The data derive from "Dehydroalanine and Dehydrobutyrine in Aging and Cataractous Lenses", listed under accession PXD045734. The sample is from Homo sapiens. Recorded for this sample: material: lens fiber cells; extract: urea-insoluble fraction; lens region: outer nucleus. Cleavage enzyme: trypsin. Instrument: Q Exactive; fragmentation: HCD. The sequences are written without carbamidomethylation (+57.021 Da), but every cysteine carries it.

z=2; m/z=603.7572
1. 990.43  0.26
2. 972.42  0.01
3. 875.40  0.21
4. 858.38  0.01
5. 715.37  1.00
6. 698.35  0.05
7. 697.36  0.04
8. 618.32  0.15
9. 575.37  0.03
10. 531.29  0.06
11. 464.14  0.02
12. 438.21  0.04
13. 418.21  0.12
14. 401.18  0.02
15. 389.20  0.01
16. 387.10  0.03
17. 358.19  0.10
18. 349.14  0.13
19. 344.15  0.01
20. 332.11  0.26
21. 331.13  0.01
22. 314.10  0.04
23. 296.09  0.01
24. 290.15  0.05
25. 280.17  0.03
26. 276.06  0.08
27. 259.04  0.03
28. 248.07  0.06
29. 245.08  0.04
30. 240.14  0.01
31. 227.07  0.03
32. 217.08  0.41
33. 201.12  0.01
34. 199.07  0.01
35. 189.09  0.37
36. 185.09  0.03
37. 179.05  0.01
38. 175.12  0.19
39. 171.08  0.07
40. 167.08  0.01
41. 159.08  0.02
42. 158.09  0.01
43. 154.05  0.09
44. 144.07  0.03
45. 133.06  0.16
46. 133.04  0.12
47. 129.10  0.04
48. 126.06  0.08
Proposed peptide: SEDCPSIQDR (prob. 99%)
PTMs: only the fixed ones
Calculated mass: 1205.4983 Da
Explained intensity: 82%
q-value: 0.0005
Taxon: Homo sapiens
Peptide ends: one end was not made by the enzyme
Order taken from the database: S1-E2
Fragment assignments: 133.04: imm C(cam) | 158.09: y1-NH3 | 167.08: int(PS-H2O) | 175.12: y1 | 185.09: int(PS) | 189.09: a2 | 199.07: b2-H2O | 201.12: int(SI) | 217.08: b2 | 227.07: int(ED-H2O) | 245.08: int(ED) | 248.07: int(DC-CO) | 276.06: int(DC) | 290.15: y2 | 314.10: b3-H2O | 332.11: b3 | 358.19: y6²⁺ | 401.18: y3-NH3 | 418.21: y3 | 438.21: y7²⁺ | 531.29: y4 | 618.32: y5 | 697.36: y6-H2O | 698.35: y6-NH3 | 715.37: y6 | 858.38: y7-NH3 | 875.40: y7 | 972.42: y8-H2O | 990.43: y8